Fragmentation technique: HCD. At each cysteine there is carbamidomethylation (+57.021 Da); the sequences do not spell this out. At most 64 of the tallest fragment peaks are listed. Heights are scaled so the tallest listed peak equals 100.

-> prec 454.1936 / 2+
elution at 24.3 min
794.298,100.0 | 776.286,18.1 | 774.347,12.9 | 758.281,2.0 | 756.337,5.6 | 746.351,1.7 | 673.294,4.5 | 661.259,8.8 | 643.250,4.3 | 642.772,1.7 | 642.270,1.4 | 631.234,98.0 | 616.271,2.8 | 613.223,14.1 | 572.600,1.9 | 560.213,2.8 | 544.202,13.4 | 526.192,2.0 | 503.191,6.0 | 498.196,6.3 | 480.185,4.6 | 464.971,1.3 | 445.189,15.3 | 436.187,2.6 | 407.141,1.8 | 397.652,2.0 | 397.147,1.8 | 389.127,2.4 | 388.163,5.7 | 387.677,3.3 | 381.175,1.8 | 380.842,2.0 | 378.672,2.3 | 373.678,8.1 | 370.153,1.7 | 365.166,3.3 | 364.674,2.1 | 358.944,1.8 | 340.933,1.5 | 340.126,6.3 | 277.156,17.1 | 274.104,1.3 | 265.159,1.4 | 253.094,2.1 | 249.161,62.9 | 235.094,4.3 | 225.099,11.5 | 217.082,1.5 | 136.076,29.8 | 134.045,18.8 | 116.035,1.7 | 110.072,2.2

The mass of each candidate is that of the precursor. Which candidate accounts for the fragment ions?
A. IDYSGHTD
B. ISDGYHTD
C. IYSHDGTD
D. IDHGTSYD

C, that is, IYSHDGTD.

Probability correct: 0.99
Fragment ions: 134.045 y1; 235.094 y2; 407.141 y4; 544.202 y5; 631.234 y6; 794.298 y7; 397.652 y7^2+; 277.156 b2; 616.271 b5; 673.294 b6; 774.347 b7; 387.677 b7^2+; 116.035 y1-H2O; 217.082 y2-H2O; 274.104 y3-H2O; 526.192 y5-H2O; 613.223 y6-H2O; 776.286 y7-H2O; 756.337 b7-H2O; 378.672 b7-H2O^2+; 249.161 a2; 746.351 a7; 445.189 precursor-H2O^2+; 225.099 internal-SH; 253.094 internal-HD; 340.126 internal-SHD; 370.153 internal-YSH-H2O; 388.163 internal-YSH; 397.147 internal-SHDG; 503.191 internal-YSHD; 110.072 Imm-H; 136.076 Imm-Y